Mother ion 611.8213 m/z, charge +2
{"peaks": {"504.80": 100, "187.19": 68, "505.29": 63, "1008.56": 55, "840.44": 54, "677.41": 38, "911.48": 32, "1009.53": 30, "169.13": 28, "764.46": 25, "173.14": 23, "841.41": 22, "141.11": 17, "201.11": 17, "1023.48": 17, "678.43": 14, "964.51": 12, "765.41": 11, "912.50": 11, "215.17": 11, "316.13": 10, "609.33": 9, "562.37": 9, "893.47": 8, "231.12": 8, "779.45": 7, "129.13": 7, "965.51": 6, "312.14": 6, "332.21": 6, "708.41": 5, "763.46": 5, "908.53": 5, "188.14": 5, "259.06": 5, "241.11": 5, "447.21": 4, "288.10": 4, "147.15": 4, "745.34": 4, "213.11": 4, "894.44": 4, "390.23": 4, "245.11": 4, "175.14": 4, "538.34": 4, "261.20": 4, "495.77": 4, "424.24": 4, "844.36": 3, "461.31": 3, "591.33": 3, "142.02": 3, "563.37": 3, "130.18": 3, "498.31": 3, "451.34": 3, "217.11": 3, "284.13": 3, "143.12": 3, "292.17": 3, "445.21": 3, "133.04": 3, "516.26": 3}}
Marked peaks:
- y1-H2O, 129.13
- y1, 147.15
- a2, 187.19
- b2, 215.17
- b3, 312.14
- y3-NH3, 316.13
- y4, 390.23
- y5, 461.31
- y10(2+), 504.80
- y6, 562.37
- y6 13C, 563.37
- y7, 677.41
- y7 13C, 678.43
- y8, 840.44
- y8 13C, 841.41
- y9-H2O, 893.47
- y9, 911.48
- y9 13C, 912.50
- y10, 1008.56
- y10 13C, 1009.53
Likeliest peptide: TIPAYDTAGSVK [very strong, 99%]
Calculated mass: 1221.6241 Da
Precursor error: +3.2 ppm
Cleavages seen: 8 of 11
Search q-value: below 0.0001
Protein match: prephenate dehydratase (Nmar_1567, A9A5Y5)
Taxon: Nitrosopumilus maritimus
Residues the ladder does not order: T1-I2, G9-V11

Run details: The sample was sourced from Nitrosopumilus maritimus SCM1. Experimental condition: strain: SCM1; material: whole cells; medium: trace metal clean medium with 1 mM ammonia. The protein sample was treated with trypsin for digestion. Run on Orbitrap Fusion. The fragment scans are low resolution (about ±0.5 m/z).